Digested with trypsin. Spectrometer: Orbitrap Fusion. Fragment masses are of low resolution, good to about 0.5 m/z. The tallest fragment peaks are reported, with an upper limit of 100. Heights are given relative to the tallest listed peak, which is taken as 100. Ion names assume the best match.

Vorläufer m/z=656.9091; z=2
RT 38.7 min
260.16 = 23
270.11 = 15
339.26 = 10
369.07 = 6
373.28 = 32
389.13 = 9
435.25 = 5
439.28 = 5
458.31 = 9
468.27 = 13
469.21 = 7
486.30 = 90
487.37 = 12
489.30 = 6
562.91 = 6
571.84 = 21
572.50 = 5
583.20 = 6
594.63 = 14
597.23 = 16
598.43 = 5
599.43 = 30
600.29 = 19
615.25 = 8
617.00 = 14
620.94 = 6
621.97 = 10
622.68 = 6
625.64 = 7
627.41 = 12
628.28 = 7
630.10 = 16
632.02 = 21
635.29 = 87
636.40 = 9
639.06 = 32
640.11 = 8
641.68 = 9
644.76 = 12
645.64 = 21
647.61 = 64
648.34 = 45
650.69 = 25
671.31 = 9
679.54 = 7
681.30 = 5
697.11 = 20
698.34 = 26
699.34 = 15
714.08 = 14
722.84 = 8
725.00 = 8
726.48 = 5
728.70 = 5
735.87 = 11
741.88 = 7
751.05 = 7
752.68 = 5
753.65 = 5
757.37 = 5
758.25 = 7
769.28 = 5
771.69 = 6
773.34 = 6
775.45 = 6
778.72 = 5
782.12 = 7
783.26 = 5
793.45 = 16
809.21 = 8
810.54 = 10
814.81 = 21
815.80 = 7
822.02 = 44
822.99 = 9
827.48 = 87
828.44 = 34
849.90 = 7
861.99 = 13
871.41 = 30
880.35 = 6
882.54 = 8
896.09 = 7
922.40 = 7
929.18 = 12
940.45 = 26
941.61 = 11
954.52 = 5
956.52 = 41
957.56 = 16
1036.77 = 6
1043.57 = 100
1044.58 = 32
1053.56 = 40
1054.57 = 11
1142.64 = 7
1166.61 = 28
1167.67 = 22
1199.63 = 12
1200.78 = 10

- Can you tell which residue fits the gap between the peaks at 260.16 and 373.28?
  The residue matching the gap of 113.12 is leucine or isoleucine (L/I), residue mass 113.08.

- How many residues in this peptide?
  The peptide has 12 residues.

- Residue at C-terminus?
  Lysine [K].

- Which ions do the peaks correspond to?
  - y2, 260.16
- b3, 270.11
- y3, 373.28
- y4-H2O or b5-H2O, 468.27
- y4, 486.30
- y4 isotope, 487.37
- y10(2+), 571.84
- b6-H2O, 597.23
- y5, 599.43
- b6, 615.25
- p-H2O(2+), 647.61
- y6, 698.34
- y6 isotope, 699.34
- y7, 827.48
- y7 isotope, 828.44
- b9-H2O, 922.40
- b9, 940.45
- b9 isotope, 941.61
- y8, 956.52
- y8 isotope, 957.56
- y9, 1043.57
- y9 isotope, 1044.58
- b10, 1053.56
- b10 isotope, 1054.57
- y10, 1142.64
- b11, 1166.61
- b11 isotope, 1167.67
- y11, 1199.63
- y11 isotope, 1200.78

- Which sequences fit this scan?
  LGVSEEVLLLLK
Assignment confidence: 0.99

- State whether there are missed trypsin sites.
  Zero missed sites.

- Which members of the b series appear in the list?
  b3, b6, b9, b10 and b11.